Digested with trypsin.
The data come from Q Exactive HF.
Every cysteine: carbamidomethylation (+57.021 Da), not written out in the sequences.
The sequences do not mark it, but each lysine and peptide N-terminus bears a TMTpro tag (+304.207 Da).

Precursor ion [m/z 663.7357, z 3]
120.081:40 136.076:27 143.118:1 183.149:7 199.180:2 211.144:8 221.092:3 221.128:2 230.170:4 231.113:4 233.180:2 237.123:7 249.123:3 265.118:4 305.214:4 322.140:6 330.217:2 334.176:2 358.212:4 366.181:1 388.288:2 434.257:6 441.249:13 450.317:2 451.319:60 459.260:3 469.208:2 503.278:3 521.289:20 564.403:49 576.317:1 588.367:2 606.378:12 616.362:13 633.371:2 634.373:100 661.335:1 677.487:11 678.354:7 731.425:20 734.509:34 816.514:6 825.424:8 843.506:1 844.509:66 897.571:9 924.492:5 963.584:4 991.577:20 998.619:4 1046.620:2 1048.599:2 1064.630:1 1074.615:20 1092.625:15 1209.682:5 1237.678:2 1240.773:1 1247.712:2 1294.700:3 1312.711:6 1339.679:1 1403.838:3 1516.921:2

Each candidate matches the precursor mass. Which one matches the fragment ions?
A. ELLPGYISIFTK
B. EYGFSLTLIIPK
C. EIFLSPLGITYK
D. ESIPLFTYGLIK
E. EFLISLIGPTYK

Option D, ESIPLFTYGLIK. Matched ions (b and y): 2 for A, 2 for B, 5 for C, 14 for D and 3 for E.

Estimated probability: 99%
Labelled peaks: immonium F 120.081, immonium Y 136.076, IP-28 internal 183.149, IP internal 211.144, YG internal 221.092, FT-28 internal 221.128, FT-18 internal 231.113, TY-28 internal 237.123, FT internal 249.123, TY internal 265.118, intact tag 305.214, TYG internal 322.140, YGL internal 334.176, PLF internal 358.212, b1 434.257, y1 451.319, PLFT internal 459.260, FTYG internal 469.208, b2-18 503.278, b2 521.289, y2 564.403, a3 606.378, b3-18 616.362, b3 634.373, y3 677.487, b4 731.425, y4 734.509, a5 816.514, b5 844.509, y5 897.571, a6 963.584, b6 991.577, y6 998.619, a7 1064.630, b7-18 1074.615, b7 1092.625, b8-18 1237.678, b9-18 1294.700, b9 1312.711